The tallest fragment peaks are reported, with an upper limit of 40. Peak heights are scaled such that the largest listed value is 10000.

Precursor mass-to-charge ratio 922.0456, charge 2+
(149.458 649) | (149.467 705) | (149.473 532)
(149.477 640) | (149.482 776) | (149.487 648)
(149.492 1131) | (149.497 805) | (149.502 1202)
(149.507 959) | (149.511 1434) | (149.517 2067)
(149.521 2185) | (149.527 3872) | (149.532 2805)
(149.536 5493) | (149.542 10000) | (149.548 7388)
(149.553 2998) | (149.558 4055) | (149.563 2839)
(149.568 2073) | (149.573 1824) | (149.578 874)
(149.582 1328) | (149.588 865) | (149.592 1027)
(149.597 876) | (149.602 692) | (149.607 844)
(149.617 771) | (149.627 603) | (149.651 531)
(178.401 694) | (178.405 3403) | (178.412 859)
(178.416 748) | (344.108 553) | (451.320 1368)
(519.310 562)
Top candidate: [+304.2071]-VDALGLNIYEK[+304.2071]
Certainty: speculative, 25%
Other possibilities: something else (fair, 75%)
Labelled peaks: 451.320 is y1, 519.310 is b2

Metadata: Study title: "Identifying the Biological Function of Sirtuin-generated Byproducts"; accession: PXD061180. The origin of the sample is Homo sapiens. Experimental condition: strain: HCT116; material: cell lysate; extract: soluble fraction after 48-58 °C heat gradient; multiplexed treatments: water control, O-acetyl-ADP-ribose, ADP-ribose, nicotinamide, NAD, AMP (1 mM each). The digestion used trypsin. Fragment spectra were generated by HCD and measured on Orbitrap Fusion Lumos.